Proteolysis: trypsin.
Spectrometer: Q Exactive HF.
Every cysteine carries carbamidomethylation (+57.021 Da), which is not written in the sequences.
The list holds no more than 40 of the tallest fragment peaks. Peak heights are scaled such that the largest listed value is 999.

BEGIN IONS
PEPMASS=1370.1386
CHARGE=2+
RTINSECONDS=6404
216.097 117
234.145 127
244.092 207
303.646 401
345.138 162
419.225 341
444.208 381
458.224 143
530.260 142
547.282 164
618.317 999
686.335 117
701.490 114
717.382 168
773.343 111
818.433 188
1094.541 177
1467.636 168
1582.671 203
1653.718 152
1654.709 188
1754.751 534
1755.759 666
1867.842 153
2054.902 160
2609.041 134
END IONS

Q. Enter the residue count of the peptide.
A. A total of 24 residues.

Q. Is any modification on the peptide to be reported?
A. Nope.

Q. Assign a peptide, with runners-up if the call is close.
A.
#1 VTNEIEWLTADEEDEFTVAQANSK: 0.99

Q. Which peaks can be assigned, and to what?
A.
m/z 216.097: internal-TN
m/z 234.145: y2+
m/z 244.092: internal-NE
m/z 345.138: internal-TNE
m/z 419.225: y4+
m/z 444.208: b4+
m/z 458.224: internal-TNEI
m/z 530.260: y5-NH3+
m/z 547.282: y5+
m/z 618.317: y6+
m/z 686.335: b6+
m/z 717.382: y7+
m/z 818.433: y8+
m/z 1094.541: y10+
m/z 1467.636: y13+
m/z 1582.671: y14+
m/z 1653.718: y15+
m/z 1654.709: y15+ isotope
m/z 1754.751: y16+
m/z 1755.759: y16+ isotope
m/z 1867.842: y17+

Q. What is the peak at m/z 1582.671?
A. The peak at m/z 1582.671 comes from y14+, that is, the last 14 residues (DEEDEFTVAQANSK), charge 1+.

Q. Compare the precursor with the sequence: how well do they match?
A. We calculate m/z 1370.1352, so the error is +2.5 ppm.

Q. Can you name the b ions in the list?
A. b4 and b6.

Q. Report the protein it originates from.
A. DNA-directed RNA polymerase subunit beta (rpoB, Q8DS46), residues 561 to 584.